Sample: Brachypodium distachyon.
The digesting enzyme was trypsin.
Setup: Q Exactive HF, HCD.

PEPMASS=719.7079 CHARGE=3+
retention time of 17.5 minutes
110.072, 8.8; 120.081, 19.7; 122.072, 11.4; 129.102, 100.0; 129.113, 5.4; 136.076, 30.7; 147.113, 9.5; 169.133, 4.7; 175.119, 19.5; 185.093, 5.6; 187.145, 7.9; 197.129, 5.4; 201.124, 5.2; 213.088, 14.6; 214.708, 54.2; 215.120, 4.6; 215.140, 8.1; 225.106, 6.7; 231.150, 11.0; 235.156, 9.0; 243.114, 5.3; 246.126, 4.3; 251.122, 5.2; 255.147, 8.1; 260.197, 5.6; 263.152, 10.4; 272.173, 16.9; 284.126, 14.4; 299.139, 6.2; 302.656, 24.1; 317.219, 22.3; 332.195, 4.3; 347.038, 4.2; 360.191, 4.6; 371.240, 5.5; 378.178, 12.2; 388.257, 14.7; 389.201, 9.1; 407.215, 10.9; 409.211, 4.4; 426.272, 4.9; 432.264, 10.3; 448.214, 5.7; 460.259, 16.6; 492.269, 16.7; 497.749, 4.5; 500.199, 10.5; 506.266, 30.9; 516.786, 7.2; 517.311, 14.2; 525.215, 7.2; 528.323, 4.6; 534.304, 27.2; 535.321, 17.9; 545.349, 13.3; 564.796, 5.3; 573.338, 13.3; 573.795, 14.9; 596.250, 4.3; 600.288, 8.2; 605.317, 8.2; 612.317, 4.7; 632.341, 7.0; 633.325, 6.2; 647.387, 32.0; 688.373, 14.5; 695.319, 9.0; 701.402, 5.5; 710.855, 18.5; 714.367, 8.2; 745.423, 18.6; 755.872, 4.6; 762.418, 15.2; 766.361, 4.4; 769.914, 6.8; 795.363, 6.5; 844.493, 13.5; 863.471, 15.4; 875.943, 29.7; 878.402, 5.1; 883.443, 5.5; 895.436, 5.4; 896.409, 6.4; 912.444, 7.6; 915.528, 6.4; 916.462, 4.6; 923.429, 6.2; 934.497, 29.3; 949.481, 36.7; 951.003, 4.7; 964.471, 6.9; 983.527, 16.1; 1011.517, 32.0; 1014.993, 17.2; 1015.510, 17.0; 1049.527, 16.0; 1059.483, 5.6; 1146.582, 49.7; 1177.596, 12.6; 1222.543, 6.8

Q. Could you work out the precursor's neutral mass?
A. Subtract 1.00728 from the m/z and multiply the result by 3: 2156.102 Da.

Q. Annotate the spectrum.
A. y10 at 1146.582, y16++ at 949.481, b8 at 1011.517, y5 at 647.387, b8++ at 506.266, imm Y at 136.076, y15++ at 875.943, y8 at 934.497, y4 at 534.304, imm F at 120.081, y1 at 175.119, y17++ at 1014.993, y2 at 272.173, a8 at 983.527, y9 at 1049.527, y7 at 863.471, y6 at 762.418, y10++ at 573.795, int. PD at 213.088, int. PDA at 284.126, b3 at 407.215, int. PDATD at 500.199, b3-H2O at 389.201, imm H at 110.072, int. PDRHV at 605.317, y2-NH3 at 255.147, b7 at 912.444, y13++ at 769.914, y16+++ at 633.325, b7-NH3++ at 448.214, int. PD-CO at 185.093, y3 at 371.240, imm R at 129.113, b7-NH3 at 895.436, int. VP at 197.129, b2-NH3 at 243.114, y10-H2O++ at 564.796, int. VP-CO at 169.133, int. YVP at 360.191, b13++ at 755.872, b8-NH3++ at 497.749

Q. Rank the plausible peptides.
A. {"KMFPDRHVPDATDIYVPR": 0.99}